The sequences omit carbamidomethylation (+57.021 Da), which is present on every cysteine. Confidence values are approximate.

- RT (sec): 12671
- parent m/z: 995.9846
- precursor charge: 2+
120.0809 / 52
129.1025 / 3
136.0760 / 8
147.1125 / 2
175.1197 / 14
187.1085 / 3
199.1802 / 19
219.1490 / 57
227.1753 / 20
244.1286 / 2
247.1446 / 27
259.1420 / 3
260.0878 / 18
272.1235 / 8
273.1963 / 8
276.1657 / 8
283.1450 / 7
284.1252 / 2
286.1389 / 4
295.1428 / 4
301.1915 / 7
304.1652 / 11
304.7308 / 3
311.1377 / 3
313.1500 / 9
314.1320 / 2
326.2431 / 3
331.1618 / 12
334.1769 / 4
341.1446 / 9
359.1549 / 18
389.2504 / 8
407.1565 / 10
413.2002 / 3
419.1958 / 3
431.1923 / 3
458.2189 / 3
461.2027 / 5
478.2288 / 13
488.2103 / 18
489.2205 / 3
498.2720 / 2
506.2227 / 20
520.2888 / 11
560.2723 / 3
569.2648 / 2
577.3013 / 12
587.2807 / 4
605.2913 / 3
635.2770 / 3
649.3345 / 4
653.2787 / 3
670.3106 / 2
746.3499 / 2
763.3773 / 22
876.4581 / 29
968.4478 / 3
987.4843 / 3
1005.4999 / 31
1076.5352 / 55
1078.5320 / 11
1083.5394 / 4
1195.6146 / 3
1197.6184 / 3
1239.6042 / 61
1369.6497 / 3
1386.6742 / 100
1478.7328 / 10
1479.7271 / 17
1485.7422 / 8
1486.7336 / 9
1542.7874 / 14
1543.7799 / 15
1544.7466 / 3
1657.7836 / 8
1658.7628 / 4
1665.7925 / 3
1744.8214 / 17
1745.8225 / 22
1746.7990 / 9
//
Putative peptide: FVSDGVFYAELNEMLTR
Probability: 0.99
PTMs: none; Elemental formula: C90H135N21O28S; Mass error: +2.0 ppm; Cleavages seen: 15 of 16; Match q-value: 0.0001; Measured neutral mass: 1989.955 Da; Order not fixed by the main ion series: F1-V2
Assignments: 120.0809 (imm F), 136.0760 (imm Y), 175.1197 (y1), 187.1085 (internal-VS), 219.1490 (a2), 247.1446 (b2), 259.1420 (y2-NH3), 260.0878 (internal-SDG), 272.1235 (internal-DGV), 276.1657 (y2), 283.1450 (internal-FY-CO), 304.1652 (internal-GVF), 311.1377 (internal-FY), 334.1769 (b3), 359.1549 (internal-VSDG), 389.2504 (y3), 419.1958 (internal-DGVF), 431.1923 (b4-H2O), 478.2288 (a5), 488.2103 (b5-H2O), 506.2227 (b5), 520.2888 (y4), 577.3013 (a6), 587.2807 (b6-H2O), 605.2913 (b6), 649.3345 (y5), 746.3499 (y6-NH3), 763.3773 (y6), 876.4581 (y7), 968.4478 (b9-H2O), 987.4843 (parent-NH3++), 1005.4999 (y8), 1076.5352 (y9), 1239.6042 (y10), 1369.6497 (y11-NH3), 1386.6742 (y11), 1485.7422 (y12), 1486.7336 (y12 isotope), 1542.7874 (y13), 1543.7799 (y13 isotope), 1657.7836 (y14), 1744.8214 (y15), 1745.8225 (y15 isotope)

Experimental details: enzyme=trypsin. Instrument of acquisition: Q Exactive.